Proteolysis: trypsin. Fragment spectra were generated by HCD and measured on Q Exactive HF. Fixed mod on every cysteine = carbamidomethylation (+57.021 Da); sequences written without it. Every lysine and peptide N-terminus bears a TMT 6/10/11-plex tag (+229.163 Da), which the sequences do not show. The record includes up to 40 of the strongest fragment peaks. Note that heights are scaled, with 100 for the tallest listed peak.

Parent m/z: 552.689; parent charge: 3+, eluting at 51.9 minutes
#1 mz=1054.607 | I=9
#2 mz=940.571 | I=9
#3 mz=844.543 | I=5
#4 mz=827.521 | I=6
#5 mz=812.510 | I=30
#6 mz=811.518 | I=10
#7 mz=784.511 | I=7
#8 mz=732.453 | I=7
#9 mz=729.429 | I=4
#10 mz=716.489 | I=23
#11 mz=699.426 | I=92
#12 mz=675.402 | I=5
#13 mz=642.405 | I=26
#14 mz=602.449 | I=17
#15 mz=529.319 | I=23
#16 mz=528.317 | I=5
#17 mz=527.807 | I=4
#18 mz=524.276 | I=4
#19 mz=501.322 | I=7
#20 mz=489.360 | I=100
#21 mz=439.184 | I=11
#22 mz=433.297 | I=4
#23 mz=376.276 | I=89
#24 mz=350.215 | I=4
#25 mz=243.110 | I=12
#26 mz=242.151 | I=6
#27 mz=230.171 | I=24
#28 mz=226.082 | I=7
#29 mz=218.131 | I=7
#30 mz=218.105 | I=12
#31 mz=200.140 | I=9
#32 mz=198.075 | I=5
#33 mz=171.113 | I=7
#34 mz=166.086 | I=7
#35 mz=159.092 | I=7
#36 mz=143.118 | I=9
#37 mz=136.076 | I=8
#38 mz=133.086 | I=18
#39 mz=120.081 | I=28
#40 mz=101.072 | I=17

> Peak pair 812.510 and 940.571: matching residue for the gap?
The separation is 128.061, consistent with glutamine (Q) at residue mass 128.059.

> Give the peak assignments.
mz,ion
376.276,y1 +K
489.360,y2 +L
602.449,y3 +L
716.489,y4 +N
844.543,y5 +Q
529.319,b3 +EGL
642.405,b4 +L
699.426,b5 +G
812.510,b6 +L
940.571,b7 +Q
1054.607,b8 +N
827.521,y5-NH3
501.322,a3
784.511,a6
143.118,internal GL-CO
171.113,internal GL
242.151,internal LQ
243.110,internal QN
101.072,Q immonium
230.171,whole tag

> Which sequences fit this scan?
{"EGLLGLQNLLK": "confident, 99%"}

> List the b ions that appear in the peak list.
b3, b4, b5, b6, b7 and b8.

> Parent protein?
CLIP-associating protein 2 (Clasp2, Q99JD4), residues 665 to 675 (shared; other genes: 2).

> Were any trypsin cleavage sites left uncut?
The peptide contains none.